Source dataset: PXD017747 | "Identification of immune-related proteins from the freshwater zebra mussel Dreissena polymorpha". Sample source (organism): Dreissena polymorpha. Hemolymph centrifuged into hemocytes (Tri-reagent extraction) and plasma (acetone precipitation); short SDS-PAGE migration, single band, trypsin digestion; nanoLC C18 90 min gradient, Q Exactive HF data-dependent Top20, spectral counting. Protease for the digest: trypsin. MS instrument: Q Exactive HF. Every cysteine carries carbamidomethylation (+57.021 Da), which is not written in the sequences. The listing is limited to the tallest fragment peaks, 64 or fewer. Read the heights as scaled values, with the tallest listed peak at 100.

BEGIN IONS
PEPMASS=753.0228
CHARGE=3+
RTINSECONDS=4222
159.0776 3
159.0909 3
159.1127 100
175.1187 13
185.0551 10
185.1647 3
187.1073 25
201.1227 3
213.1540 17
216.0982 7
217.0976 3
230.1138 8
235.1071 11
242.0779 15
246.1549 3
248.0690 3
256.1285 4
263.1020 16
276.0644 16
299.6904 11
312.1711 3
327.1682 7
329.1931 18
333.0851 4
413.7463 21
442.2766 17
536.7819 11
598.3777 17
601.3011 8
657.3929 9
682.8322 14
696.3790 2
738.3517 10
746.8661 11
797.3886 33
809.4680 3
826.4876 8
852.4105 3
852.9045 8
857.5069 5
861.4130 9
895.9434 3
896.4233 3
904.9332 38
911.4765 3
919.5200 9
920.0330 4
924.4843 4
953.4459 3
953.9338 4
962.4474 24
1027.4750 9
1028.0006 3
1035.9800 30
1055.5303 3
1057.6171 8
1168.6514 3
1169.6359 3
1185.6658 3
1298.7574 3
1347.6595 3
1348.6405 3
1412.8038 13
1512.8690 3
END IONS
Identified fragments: 175.1187 (y1), 329.1931 (y3), 442.2766 (y4), 598.3777 (y5), 299.6904 (y5²⁺), 826.4876 (y7), 413.7463 (y7²⁺), 536.7819 (y9²⁺), 601.3011 (y10²⁺), 682.8322 (y11²⁺), 746.8661 (y12²⁺), 797.3886 (y13²⁺), 861.4130 (y14²⁺), 904.9332 (y15²⁺), 962.4474 (y16²⁺), 1035.9800 (y17²⁺), 187.1073 (b2), 696.3790 (y6-NH3), 809.4680 (y7-NH3), 924.4843 (y8-NH3), 1055.5303 (y9-NH3), 738.3517 (y12-NH3²⁺), 852.4105 (y14-H2O²⁺), 852.9045 (y14-NH3²⁺), 896.4233 (y15-NH3²⁺), 953.4459 (y16-H2O²⁺), 953.9338 (y16-NH3²⁺), 1027.4750 (y17-NH3²⁺), 159.1127 (a2), 216.0982 (internal SQ), 230.1138 (internal QT), 235.1071 (internal FD-CO), 263.1020 (internal FD)
Likeliest peptide: SVFDSQTQYQ(deam)MDIDRLPGR
Match confidence: confident
Mods: deamidation on Q10; Elemental formula: C96H149N27O34S; Calculated mass: 2256.0481 Da; Share of listed intensity explained: 74%; From protein: NTR domain-containing protein (DPMN_172131, A0A9D4E2J1); Taxon: Dreissena polymorpha; Stretches of unproven order: S1-V2, M11-D12, I13-D14, P17-G18